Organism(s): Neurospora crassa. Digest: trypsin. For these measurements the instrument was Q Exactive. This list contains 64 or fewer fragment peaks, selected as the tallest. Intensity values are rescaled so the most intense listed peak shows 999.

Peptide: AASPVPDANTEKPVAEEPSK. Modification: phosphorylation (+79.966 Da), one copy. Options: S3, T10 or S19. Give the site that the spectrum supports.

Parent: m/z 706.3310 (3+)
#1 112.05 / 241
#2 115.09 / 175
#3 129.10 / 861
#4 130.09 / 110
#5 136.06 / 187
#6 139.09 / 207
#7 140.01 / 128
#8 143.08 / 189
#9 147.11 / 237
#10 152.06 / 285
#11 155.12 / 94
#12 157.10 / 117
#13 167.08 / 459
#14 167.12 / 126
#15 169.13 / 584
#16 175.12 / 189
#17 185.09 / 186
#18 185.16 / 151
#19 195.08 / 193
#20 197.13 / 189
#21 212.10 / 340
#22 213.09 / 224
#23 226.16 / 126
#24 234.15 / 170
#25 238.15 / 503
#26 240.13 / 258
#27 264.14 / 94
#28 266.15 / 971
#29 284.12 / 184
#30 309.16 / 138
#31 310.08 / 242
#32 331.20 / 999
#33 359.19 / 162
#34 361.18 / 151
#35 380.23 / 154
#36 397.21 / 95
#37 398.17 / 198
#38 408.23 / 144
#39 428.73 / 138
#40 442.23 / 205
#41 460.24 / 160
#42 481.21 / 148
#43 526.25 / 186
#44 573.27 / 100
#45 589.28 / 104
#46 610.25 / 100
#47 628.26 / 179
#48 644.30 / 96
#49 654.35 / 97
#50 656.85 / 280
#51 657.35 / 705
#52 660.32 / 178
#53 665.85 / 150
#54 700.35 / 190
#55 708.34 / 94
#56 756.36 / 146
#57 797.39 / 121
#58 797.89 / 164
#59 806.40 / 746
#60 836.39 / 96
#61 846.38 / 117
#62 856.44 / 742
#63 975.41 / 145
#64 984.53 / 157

AAS[Phospho]PVPDANTEKPVAEEPSK, with S3 as the site. b(3) at 310.08, y(13)(2+) at 700.35 and y(15)(2+) at 806.40: consistent with S3, not with T10. Judged by y(3) at 331.20, y(15)(2+) at 806.40 and y(8) at 856.44, the fit is to S3 and not to S19.

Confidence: 99%
Fragment matches: a(2) at 115.09, y(1)-H2O at 129.10, y(1)-NH3 at 130.09, b(2) at 143.08, y(1) at 147.11, y(3)-H2O(2+) at 157.10, b(3)-H3PO4 at 212.10, y(2) at 234.15, int PDA at 284.12, b(4)-H3PO4 at 309.16, b(3) at 310.08, y(3) at 331.20, int TEK at 359.19, int PVAE at 397.21, int PDAN at 398.17, b(5)-H3PO4 at 408.23, y(8)(2+) at 428.73, y(4)-H2O at 442.23, y(4) at 460.24, int PVAEE at 526.25, y(5) at 589.28, int PDANTE at 628.26, y(6) at 660.32, y(13)(2+) at 700.35, y(15)-H2O(2+) at 797.39, y(15)-NH3(2+) at 797.89, y(15)(2+) at 806.40, y(8) at 856.44, y(9) at 984.53